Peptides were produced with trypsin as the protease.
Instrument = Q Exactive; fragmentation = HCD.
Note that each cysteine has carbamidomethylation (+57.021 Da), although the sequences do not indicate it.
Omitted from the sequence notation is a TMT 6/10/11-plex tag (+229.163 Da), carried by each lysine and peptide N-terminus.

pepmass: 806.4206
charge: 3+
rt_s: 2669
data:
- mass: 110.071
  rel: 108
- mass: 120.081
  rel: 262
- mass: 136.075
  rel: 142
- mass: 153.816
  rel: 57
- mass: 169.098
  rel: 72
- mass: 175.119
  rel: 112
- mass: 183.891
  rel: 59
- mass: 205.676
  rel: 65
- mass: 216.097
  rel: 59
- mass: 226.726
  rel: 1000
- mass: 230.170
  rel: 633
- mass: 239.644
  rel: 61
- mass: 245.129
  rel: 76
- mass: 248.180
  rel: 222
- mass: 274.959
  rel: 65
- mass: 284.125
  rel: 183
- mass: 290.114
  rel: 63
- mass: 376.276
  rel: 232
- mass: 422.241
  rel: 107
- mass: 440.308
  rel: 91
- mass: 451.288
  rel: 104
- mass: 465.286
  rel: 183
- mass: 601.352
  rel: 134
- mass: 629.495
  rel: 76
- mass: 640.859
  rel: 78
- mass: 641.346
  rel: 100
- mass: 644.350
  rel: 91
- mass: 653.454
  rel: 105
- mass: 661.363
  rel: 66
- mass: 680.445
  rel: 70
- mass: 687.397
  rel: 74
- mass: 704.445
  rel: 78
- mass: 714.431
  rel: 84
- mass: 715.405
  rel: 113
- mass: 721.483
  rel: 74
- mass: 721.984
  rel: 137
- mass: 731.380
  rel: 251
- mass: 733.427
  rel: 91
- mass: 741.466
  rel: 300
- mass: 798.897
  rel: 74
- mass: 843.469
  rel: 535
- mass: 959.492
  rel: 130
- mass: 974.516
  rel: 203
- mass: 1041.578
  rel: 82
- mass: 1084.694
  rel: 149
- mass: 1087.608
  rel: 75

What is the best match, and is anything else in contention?
1. SIGNLEMLEELDISNNQIR: 99%

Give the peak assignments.
230.170 → tag ion
843.469 → b6
731.380 → y6
974.516 → b7
601.352 → b4
959.492 → y8
175.119 → y1
644.350 → y5
714.431 → b5
1087.608 → b8

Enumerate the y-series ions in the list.
y1, y5, y6 and y8.

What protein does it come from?
Plant intracellular Ras-group-related LRR protein 4 (PIRL4, Q9SVW8), residues 450 to 468; number of other genes with the same peptide: 1.

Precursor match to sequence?
We calculate m/z 806.4230, so the error is -2.9 ppm.

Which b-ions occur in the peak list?
b4, b5, b6, b7 and b8.